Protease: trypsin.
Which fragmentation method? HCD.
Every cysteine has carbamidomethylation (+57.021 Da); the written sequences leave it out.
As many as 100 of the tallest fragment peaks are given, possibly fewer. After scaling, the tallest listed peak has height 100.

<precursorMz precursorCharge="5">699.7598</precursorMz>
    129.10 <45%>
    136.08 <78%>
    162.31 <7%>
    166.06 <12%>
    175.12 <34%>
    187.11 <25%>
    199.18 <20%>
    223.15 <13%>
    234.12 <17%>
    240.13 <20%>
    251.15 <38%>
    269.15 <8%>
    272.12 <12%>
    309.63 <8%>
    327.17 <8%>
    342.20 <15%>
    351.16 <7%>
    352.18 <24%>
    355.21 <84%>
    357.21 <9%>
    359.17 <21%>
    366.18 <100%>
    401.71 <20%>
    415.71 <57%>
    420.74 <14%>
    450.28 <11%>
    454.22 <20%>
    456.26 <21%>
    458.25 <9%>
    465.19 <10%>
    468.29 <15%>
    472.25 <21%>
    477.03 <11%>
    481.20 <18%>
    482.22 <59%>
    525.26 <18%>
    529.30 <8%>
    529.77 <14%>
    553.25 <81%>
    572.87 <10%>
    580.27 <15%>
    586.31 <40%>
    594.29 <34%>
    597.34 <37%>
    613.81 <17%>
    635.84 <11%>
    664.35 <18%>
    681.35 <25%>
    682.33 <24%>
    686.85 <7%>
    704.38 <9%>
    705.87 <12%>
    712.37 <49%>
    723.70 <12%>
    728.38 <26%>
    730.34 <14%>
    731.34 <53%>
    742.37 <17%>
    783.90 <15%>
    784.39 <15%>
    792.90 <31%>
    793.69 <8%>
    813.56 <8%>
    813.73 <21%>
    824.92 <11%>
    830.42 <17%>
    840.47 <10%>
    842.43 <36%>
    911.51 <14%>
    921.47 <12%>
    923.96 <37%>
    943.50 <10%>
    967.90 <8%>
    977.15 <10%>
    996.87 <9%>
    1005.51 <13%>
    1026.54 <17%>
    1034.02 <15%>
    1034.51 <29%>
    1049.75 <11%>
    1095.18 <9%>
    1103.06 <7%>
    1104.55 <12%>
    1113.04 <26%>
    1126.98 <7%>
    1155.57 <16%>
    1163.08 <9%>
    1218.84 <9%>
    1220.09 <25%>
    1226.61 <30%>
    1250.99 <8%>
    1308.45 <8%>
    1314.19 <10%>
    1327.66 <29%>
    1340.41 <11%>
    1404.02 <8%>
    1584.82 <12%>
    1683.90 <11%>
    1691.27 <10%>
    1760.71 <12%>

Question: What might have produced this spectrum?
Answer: LHDVEHVLIDVGTGYYVEKTAEDAKDFFKR
P(correct): 99%
Lower-ranked matches: none

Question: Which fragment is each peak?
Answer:
Y immonium	136.08
y1	175.12
a2	223.15
b2	251.15
int(DVG)	272.12
int(LID)	342.20
int(VEK)	357.21
b3	366.18
b7^2	415.71
y6^2	420.74
y3	450.28
y7^2	456.26
b8^2	472.25
int(HDVE)	481.20
b10^2	586.31
b5	594.29
y4	597.34
y10^2	613.81
b11^2	635.84
b12^2	664.35
b13-18^2	705.87
y5	712.37
y12^2	728.38
b6	731.34
y19^3	742.37
y13-18^2	783.90
y13-17^2	784.39
y13^2	792.90
y21^3	813.73
b15^2	824.92
b7	830.42
y6	840.47
y14^2	842.43
y7	911.51
y15^2	923.96
b8	943.50
y16^2	1005.51
y8	1026.54
y17^2	1034.02
y17^2 isotope	1034.51
y19-17^2	1104.55
y19^2	1113.04
y9	1155.57
y21^2	1220.09
y10	1226.61
y11	1327.66
y13	1584.82
y14	1683.90

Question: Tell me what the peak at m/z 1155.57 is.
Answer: That peak, m/z 1155.57, is y9: the last 9 residues (EDAKDFFKR), charge 1+.

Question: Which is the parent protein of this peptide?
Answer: Prefoldin subunit 5 (PFDN5, Q99471), residues 76 to 105.

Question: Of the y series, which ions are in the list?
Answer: y1, y3, y4, y5, y6, y7, y8, y9, y10, y11, y12, y13, y14, y15, y16, y17, y19 and y21.